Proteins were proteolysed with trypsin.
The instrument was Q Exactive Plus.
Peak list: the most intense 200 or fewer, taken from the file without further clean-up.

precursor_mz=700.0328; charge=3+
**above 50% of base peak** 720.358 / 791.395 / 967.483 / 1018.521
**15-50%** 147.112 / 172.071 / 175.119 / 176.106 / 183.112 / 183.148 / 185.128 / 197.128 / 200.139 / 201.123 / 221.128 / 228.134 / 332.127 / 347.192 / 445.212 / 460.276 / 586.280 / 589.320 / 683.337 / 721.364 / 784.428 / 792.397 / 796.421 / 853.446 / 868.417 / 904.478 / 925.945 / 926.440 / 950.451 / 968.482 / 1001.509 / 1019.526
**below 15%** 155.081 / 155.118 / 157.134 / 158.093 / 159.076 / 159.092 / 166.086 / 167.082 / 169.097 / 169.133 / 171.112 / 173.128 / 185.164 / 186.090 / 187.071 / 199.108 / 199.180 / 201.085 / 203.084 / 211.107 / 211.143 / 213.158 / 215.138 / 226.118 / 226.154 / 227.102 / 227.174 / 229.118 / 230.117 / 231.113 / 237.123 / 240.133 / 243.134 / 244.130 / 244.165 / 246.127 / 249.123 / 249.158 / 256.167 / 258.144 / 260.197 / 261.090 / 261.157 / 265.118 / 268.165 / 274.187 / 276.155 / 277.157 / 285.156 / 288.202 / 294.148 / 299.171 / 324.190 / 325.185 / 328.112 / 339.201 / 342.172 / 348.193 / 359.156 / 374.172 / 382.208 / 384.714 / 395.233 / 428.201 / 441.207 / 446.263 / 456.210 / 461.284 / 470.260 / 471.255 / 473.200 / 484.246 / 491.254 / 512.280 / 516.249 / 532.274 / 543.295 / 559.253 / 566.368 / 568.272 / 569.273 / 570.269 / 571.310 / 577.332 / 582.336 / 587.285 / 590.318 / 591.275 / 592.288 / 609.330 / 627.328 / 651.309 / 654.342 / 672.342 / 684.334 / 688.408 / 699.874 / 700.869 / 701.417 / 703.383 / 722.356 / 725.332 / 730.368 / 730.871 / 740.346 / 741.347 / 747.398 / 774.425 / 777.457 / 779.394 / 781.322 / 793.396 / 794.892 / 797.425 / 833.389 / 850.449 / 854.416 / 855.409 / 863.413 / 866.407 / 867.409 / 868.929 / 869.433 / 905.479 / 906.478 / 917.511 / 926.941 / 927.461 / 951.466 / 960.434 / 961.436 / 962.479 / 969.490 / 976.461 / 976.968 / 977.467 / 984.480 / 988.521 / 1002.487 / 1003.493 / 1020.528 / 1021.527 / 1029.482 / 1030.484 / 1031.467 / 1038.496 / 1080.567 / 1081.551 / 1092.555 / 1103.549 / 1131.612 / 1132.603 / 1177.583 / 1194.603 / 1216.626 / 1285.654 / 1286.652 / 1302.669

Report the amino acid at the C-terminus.
K = lysine.

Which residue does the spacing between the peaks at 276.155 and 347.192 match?
That is a gap of 71.037, so it matches alanine (A) (residue mass 71.037).

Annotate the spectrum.
- y1, 147.112
- y2, 276.155
- y3, 347.192
- y4, 460.276
- y5, 589.320
- y6, 720.358
- y7, 791.395
- y8, 904.478
- y9, 1018.521
- y10, 1131.612
- y12, 1302.669
- b2, 228.134
- b4, 471.255
- b5, 586.280
- b6, 683.337
- b6^2, 342.172
- b7, 796.421
- b8, 853.446
- b9, 967.483
- b9^2, 484.246
- b10, 1080.567
- b11, 1194.603
- y2-H2O, 258.144
- y5-H2O, 571.310
- y12-NH3, 1285.654
- y16-NH3^2, 863.413
- y17-NH3^2, 927.461
- y18-NH3^2, 984.480
- b2-NH3, 211.107
- b3-NH3, 339.201
- b5-H2O, 568.272
- b7-NH3, 779.394
- b9-NH3, 950.451
- b10-NH3^2, 532.274
- b11-NH3, 1177.583
- a2, 200.139
- internal LA-CO, 157.134
- internal IG, 171.112
- internal GN, 172.071
- internal PI-CO, 183.148
- internal LA, 185.128
- internal AE, 201.085
- internal AM, 203.084
- internal PI, 211.143
- internal EI-CO, 215.138
- internal EI, 243.134
- internal KD, 244.130
- internal ME, 261.090
- internal PIG, 268.165
- internal IGN, 285.156
- internal NLA, 299.171
- internal DDP, 328.112
- internal AME, 332.127
- internal KDD, 359.156
- internal MEI, 374.172
- internal PIGN, 382.208
- internal LAME, 445.212
- internal KDDP, 456.210
- internal NKDD, 473.200
- internal PIGNIN, 609.330
- y2 13C, 277.157
- y3 13C, 348.193
- y4 13C, 461.284
- b5 13C, 587.285
- y5 13C, 590.318
- y6 13C, 721.364
- y7 13C, 792.397
- y7 13C2, 793.396
- b7 13C, 797.425
- y8 13C, 905.479
- y8 13C2, 906.478
- b9 13C, 968.482
- b9 13C2, 969.490
- y9 13C, 1019.526
- y9 13C2, 1020.528
- y9 13C3, 1021.527
- y12-NH3 13C, 1286.652

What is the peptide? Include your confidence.
LNKDDPIGNINLAMEIAEK (confidence 0.99)

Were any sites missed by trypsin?
Yes; the enzyme missed 1, after K3.

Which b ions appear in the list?
b2, b4, b5, b6, b7, b8, b9, b10 and b11.

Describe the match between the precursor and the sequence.
From the calculated m/z, 700.0331, an error of -0.5 ppm follows.

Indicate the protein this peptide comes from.
Alpha-actinin-2 (Actn2, Q9JI91), residues 203 to 221.